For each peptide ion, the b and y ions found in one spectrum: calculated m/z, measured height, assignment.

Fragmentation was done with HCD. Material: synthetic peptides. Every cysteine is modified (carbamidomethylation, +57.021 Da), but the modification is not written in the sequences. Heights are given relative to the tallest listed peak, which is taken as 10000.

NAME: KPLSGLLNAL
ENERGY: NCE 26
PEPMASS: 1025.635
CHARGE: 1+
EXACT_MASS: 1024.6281
mass         Height       Annotation
--------------------------------------
226.155      396          b2
339.239      850          b3
426.271      1340         b4
483.293      1054         b5
596.377      5669         b6
687.404      1289         y7
709.461      8462         b7
800.488      1370         y8
823.504      5386         b8
894.541      10000        b9
897.540      3496         y9

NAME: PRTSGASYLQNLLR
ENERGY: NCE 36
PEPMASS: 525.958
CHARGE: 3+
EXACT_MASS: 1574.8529
mass         Height       Annotation
--------------------------------------
175.119      2788         y1
201.147      35           y3++
250.135      49           b5++
254.161      388          b2
285.653      139          b6++
288.203      1510         y2
322.198      65           y5++
329.169      421          b7++
355.209      50           b3
378.740      44           y6++
401.287      1461         y3
410.701      202          b8++
442.241      164          b4
467.243      45           b9++
499.262      828          b5
515.330      5757         y4
531.272      32           b10++
570.299      2352         b6
588.294      117          b11++
611.333      238          y11++
643.389      10000        y5
657.331      5288         b7
756.473      4387         y6
820.395      5830         b8
919.536      690          y7
933.479      908          b9
1006.568     222          y8
1061.537     145          b10
1175.580     105          b11

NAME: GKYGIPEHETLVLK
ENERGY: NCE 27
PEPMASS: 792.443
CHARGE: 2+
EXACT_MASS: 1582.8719
mass         Height       Annotation
--------------------------------------
147.113      852          y1
186.124      1434         b2
260.197      1069         y2
349.187      681          b3
359.265      430          y3
406.208      887          b4
519.293      4292         b5
533.301      834          y9++
573.397      480          y5
662.848      1005         b12++
699.885      1407         y12++
719.390      424          b13++
839.499      549          y7
1065.594     10000        y9
1235.699     750          y11
1324.690     1036         b12
1398.763     755          y12
1437.774     506          b13

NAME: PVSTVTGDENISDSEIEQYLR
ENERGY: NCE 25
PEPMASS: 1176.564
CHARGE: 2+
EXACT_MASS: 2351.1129
mass         Height       Annotation
--------------------------------------
175.119      3176         y1
197.128      2478         b2
284.160      3640         b3
288.203      1758         y2
385.208      3809         b4
451.266      2311         y3
484.277      5366         b5
579.325      3152         y4
585.324      4124         b6
642.346      583          b7
708.367      4219         y5
757.373      3503         b8
821.452      2388         y6
886.415      1644         b9
934.929      652          y16++
950.494      897          y7
984.463      724          y17++
1000.458     1724         b10
1037.526     4375         y8
1078.503     2147         y19++
1113.542     4263         b11
1152.553     2489         y9
1200.574     715          b12
1239.585     10000        y10
1315.601     1660         b13
1352.669     2131         y11
1466.712     2876         y12
1531.676     449          b15
1595.755     1683         y13
1644.760     551          b16
1710.782     1111         y14
1767.803     3379         y15
1868.851     2983         y16

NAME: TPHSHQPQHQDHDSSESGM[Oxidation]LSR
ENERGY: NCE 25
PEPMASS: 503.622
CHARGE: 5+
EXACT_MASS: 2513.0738
mass         Height       Annotation
--------------------------------------
175.119      616          y1
188.121      524          y3++
199.108      494          b2
261.639      1863         y4++
262.151      4619         y2
290.150      1245         y5++
333.666      952          y6++
336.167      213          b3
344.662      832          b6++
375.235      10000        y3
431.862      184          b11+++
441.703      351          y8++
457.217      304          b8++
522.270      1931         y4
525.747      246          b9++
544.901      1229         b14+++
560.258      240          b5
573.912      1681         b15+++
579.292      1338         y5
609.596      421          y16+++
611.262      1807         y11++
616.926      3118         b16+++
645.937      1426         b17+++
664.944      4946         b18+++
666.324      912          y6
713.956      822          b19+++
924.886      286          b16++
996.913      279          b18++

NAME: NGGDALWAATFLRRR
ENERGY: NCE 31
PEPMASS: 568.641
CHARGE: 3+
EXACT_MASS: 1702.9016
mass         Height       Annotation
--------------------------------------
172.072      1895         b2
175.119      1764         y1
229.093      391          b3
300.706      24           y4++
331.220      51           y2
344.120      754          b4
374.240      148          y5++
415.157      297          b5
424.764      212          y6++
460.283      994          y7++
495.801      4199         y8++
528.241      87           b6
588.841      10000        y9++
645.383      3777         y10++
680.902      2803         y11++
738.415      1748         y12++
766.926      2300         y13++
795.437      2456         y14++

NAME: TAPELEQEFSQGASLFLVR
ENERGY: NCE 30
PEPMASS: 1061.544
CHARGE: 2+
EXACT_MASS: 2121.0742
mass         Height       Annotation
--------------------------------------
173.092      1132         b2
175.119      4375         y1
274.187      1643         y2
387.271      2101         y3
534.340      2054         y4
647.424      1641         y5
734.456      4553         y6
862.515      6348         y8
975.502      6284         y17++
990.573      3079         y9
1077.605     10000        y10
1224.674     7007         y11
1353.716     4753         y12
1481.775     4924         y13
1610.817     2732         y14

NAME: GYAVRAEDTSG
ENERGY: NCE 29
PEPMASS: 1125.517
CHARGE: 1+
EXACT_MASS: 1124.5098
mass         Height       Annotation
--------------------------------------
221.092      376          b2
292.129      1012         b3
391.198      420          b4
547.299      1158         b5
618.336      324          b6
735.327      243          y7
747.378      901          b7
862.405      10000        b8
963.453      431          b9
1050.485     465          b10
1068.496     361          y10

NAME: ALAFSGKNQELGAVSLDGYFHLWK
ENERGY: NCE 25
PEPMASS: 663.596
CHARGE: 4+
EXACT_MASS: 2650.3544
mass         Height       Annotation
--------------------------------------
147.113      701          y1
185.128      9551         b2
256.166      4800         b3
333.192      1432         y2
403.234      655          b4
446.276      751          y3
459.246      448          b9++
475.748      1025         y7++
479.250      162          y12+++
490.266      464          b5
523.767      1398         b10++
533.261      583          y8++
535.952      381          y14+++
580.309      462          b11++
583.335      698          y4
589.803      801          y9++
608.820      555          b12++
633.319      2993         y10++
675.382      193          b7
682.854      2054         y11++
693.872      185          b14++
718.372      893          y12++
721.372      2056         y19+++
730.404      750          y5
746.883      5278         y13++
750.383      5005         y20+++
789.425      266          b8
799.406      5547         y21+++
803.425      2812         y14++
823.085      10000        y22+++
867.946      546          y15++
893.467      323          y6
917.484      306          b9
950.488      1328         y7
988.997      312          y17++
1046.526     1077         b10
1065.515     2042         y8
1103.550     440          b21++
1125.071     185          y20++
1178.599     746          y9
1265.631     1626         y10
1364.700     213          y11

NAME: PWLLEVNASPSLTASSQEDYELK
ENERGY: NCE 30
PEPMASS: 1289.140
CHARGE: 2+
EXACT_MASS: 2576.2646
mass         Height       Annotation
--------------------------------------
284.139      10000        b2
389.239      824          y3
397.223      9980         b3
510.307      2727         b4
552.303      1431         y4
639.350      5630         b5
738.419      3801         b6
923.499      1510         b8
1010.531     1165         b9
1011.463     1302         y8
1098.495     1476         y9
1169.532     1394         y10
1270.580     1223         y11
1567.749     5098         y14
1654.781     2576         y15

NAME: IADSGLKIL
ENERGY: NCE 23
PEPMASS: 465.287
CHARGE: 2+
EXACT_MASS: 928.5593
mass         Height       Annotation
--------------------------------------
132.102      1586         y1
185.128      6235         b2
245.186      790          y2
300.155      1498         b3
315.713      33           y6++
343.198      197          b7++
373.226      173          y7++
373.281      785          y3
387.187      488          b4
399.740      670          b8++
408.745      115          y8++
444.209      504          b5
486.365      316          y4
543.386      1251         y5
557.293      773          b6
630.419      2214         y6
685.388      2050         b7
745.445      10000        y7
798.472      2498         b8
816.483      5264         y8